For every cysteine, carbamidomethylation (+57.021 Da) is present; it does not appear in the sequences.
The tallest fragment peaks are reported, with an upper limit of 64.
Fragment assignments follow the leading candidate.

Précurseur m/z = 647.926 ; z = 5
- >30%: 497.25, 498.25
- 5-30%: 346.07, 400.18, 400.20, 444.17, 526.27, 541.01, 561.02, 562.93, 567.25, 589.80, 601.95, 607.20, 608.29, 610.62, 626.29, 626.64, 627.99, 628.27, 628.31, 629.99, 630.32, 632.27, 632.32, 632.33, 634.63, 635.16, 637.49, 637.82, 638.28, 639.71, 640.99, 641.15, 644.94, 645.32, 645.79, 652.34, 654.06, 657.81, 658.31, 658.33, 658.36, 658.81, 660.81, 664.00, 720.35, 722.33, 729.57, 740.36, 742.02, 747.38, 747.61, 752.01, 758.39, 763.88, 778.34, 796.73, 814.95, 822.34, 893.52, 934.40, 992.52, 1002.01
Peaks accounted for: 400.20 -> y4 | 444.17 -> y8^2+ | 497.25 -> y5 | 498.25 -> y5 isotope | 562.93 -> b15-H2O^3+ or b15-NH3^3+ | 626.29 -> y6 | 740.36 -> y7
Sequence: ESGVINDRNFKESKVALIYGQM[Oxidation]NEPPGAR - 0.90
Modified residues: oxidation on M22
Chemical formula: C139H223N41O46S
Calculated mass: 3234.6092 Da
Intensity explained: 36%
Cleavages seen: 5 of 28
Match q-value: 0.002
Precursor neutral mass: 3234.594 Da
Order not fixed by the main ion series: E1-Q21, P26-R29

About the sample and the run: The material is from Euglena gracilis. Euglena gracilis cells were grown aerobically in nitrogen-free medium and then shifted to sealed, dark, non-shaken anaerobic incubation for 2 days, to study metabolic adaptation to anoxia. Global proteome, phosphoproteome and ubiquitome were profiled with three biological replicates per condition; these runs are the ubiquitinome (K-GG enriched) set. Recorded for this sample: strain: NIES-48; material: cells; treatment: aerobic; medium: nitrogen-free modified Cramer-Myers medium pH 3.5; extract: K-epsilon-GG ubiquitin remnant peptide enrichment; method: timsTOF HT, 60 min gradient, DDA. The proteins were cleaved with trypsin. Fragment tolerance: 0.5 m/z.